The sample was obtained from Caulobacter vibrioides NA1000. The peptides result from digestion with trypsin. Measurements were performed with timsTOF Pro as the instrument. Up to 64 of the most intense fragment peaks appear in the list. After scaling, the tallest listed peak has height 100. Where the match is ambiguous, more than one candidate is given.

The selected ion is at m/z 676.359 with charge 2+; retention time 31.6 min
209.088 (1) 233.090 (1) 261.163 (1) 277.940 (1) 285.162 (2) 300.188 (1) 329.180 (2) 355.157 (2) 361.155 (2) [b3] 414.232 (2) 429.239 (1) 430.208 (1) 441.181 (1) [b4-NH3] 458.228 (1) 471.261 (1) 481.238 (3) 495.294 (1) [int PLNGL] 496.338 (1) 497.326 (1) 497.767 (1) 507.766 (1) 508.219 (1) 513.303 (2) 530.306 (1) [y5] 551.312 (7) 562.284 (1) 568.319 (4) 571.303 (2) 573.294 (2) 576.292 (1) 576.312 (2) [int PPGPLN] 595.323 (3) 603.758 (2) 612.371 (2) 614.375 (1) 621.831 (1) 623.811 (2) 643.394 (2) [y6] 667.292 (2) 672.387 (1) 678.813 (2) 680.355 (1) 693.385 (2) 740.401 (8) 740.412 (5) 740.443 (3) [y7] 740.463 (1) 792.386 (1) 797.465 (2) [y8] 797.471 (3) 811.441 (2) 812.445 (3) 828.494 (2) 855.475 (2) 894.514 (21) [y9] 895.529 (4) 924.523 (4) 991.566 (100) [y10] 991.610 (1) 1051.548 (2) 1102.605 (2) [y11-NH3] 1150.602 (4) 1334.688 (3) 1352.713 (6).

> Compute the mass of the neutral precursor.
Using (m/z − 1.00728) × 2, the mass is 1350.703 Da.

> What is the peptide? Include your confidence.
  MTQPPGPLNGLAR (0.99)